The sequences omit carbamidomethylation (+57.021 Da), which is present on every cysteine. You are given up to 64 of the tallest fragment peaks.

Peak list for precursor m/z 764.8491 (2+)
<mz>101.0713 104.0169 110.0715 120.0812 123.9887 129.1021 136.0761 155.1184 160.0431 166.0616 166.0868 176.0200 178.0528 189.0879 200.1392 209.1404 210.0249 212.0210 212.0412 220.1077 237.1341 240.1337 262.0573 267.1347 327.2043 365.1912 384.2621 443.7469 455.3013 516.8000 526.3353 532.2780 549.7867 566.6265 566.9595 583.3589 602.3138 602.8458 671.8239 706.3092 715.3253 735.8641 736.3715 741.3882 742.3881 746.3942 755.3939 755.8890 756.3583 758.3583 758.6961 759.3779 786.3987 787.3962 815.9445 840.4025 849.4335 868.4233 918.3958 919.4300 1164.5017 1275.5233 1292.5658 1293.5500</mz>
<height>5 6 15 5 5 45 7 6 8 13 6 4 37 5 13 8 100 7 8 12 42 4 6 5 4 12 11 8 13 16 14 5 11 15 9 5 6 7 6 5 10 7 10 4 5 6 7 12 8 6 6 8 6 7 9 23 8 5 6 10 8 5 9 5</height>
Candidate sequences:
  VHQTDSSYKESTF [confident]
PTMs: none
Chemical formula: C66H97N17O25
Error: -0.3 ppm
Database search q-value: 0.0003
Protein: E3 ubiquitin-protein ligase listerin (LTN1, O94822)
Position in protein: 883-895
Measured neutral mass: 1527.684 Da
Annotated peaks:
101.0713: immonium Q
110.0715: immonium H
120.0812: immonium F
136.0761: immonium Y
166.0868: y1
209.1404: a2
237.1341: b2
267.1347: y2
365.1912: b3
706.3092: y12-18^2
715.3253: y12^2
756.3583: y6-18
918.3958: b8
1164.5017: y10
1275.5233: y11-17
1292.5658: y11

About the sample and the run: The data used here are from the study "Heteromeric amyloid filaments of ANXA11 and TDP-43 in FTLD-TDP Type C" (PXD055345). The sample originates from Homo sapiens. The sample: material: prefrontal cortex, sarkosyl-insoluble filament extract; clinical group: FTLD-TDP type C; extract: sarkosyl-insoluble, chymotrypsin digest; fraction: 1. The proteins underwent chymotrypsin digestion. Data were collected with HCD fragmentation on Q Exactive Plus.